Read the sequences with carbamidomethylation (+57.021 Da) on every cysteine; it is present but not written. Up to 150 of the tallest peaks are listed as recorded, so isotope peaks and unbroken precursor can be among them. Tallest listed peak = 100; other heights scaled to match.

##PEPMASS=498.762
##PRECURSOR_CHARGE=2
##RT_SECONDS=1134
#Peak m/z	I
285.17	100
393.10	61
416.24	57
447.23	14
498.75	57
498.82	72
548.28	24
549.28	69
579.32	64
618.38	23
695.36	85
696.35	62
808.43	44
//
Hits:
1) STLFTGSQR 99%
PTMs: none
Molecular formula: C42H69N13O15
Share of listed intensity explained: 31%
Protein: Aldehyde dehydrogenase domain-containing protein (CHLRE_12g520350v5, A8J5Z8)
Location: 271-279
Neutral mass: 995.509 Da
Order not fixed by the main ion series: S1-T2, G6-R9
Ion assignments:
| m/z | ion |
|---|---|
| 447.23 | y4 |
| 548.28 | y5 |
| 695.36 | y6 |
| 696.35 | y6 13C |
| 808.43 | y7 |

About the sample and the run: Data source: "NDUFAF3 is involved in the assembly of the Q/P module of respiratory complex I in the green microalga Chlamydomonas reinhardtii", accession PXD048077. Derived from Chlamydomonas reinhardtii. Recorded for this sample: material: purified mitochondria; extract: immunoprecipitation eluate. The sample was digested using trypsin. Instrument of acquisition: Q Exactive.